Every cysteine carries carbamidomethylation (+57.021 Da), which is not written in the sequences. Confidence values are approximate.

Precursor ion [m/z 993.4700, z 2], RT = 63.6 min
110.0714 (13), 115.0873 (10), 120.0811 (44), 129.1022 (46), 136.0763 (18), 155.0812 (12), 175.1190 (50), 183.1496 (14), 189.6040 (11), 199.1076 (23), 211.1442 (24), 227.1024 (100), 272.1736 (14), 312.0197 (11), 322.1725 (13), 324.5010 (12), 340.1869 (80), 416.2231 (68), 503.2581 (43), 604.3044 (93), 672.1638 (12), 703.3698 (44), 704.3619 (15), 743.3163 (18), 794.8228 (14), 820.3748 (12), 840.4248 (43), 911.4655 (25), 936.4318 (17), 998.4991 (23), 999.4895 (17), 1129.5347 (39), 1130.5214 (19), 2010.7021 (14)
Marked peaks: 110.0714 immonium H; 175.1190 y(1); 183.1496 a(2); 199.1076 internal-PE-CO; 211.1442 b(2); 227.1024 internal-PE; 322.1725 b(3)-H2O; 340.1869 b(3); 416.2231 y(4); 503.2581 y(5); 604.3044 y(6); 703.3698 y(7); 840.4248 y(8); 911.4655 y(9); 936.4318 y(18)^2; 998.4991 y(10); 1129.5347 y(11)
Rank 1: IPEINSSDMSAHVTSPSGR at M+1 (0.85)
Modified residues: none; Chemical formula: C81H133N25O31S; Explained intensity: 70%; Protein match: Filamin-B (FLNB, O75369); Position in protein: 2121-2139; Organism: Homo sapiens; Precursor neutral mass: 1984.925 Da (M+1 peak)

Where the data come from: Sample organism: Homo sapiens. Cell fractionation into secreted, cytoplasmic and nuclear proteins; bottom-up digestion; data-dependent LC-MS/MS on a Q Exactive Orbitrap; MaxQuant identification and label-free quantification. Sample details: strain: primary human umbilical vein endothelial cells (HUVEC); material: cells; extract: nuclear protein fraction; treatment: untreated control; method: Q Exactive, data-dependent label-free. Protein cleavage by trypsin. The technique used to fragment the peptides was HCD.